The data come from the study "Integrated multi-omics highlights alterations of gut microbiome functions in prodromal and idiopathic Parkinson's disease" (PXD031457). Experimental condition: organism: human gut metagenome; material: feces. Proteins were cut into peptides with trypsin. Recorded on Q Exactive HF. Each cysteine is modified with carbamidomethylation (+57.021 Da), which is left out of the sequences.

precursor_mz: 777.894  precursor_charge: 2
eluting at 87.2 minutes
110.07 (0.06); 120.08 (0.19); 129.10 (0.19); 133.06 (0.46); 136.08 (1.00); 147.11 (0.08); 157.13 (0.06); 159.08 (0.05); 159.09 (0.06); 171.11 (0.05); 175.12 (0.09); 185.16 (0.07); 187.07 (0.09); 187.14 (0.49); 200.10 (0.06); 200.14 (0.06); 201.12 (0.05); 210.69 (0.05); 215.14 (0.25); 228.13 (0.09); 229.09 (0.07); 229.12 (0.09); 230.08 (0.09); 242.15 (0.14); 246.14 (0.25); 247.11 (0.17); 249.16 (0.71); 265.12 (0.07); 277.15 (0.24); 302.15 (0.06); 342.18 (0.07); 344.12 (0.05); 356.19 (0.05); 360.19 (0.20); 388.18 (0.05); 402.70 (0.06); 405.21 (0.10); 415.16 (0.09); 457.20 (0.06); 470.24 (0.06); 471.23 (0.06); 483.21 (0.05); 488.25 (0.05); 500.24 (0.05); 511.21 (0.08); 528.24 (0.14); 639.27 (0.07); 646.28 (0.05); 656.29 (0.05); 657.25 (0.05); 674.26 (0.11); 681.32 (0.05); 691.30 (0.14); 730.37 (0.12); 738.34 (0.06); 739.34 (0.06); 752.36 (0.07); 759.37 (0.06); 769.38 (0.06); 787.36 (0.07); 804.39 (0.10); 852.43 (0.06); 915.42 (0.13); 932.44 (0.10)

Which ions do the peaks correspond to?
133.06 is y_1+ +N, 246.14 is y_2+ +I, 277.15 is b_2+ +YI, 691.30 is b_6+, 804.39 is b_7+ +I, 932.44 is b_8+ +Q, 228.13 is y_2-H2O+, 229.12 is y_2-NH3+, 787.36 is b_7-NH3+, 915.42 is b_8-NH3+, 249.16 is a_2+, 769.38 is prec-NH3++, 159.08 is internal AD-CO, 187.07 is internal AD, 187.14 is internal TI-CO, 215.14 is internal TI, 229.09 is internal NN, 230.08 is internal DN, 242.15 is internal IQ, 247.11 is internal YT-H2O, 265.12 is internal YT, 342.18 is internal NNI, 405.21 is internal QLY, 415.16 is internal ADNN, 457.20 is internal DNNI, 136.08 is immonium Y

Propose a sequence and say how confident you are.
YIADNNIQLYTIN (prob. 99%)

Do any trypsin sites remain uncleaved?
No missed sites.

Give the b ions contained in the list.
b2, b6, b7 and b8.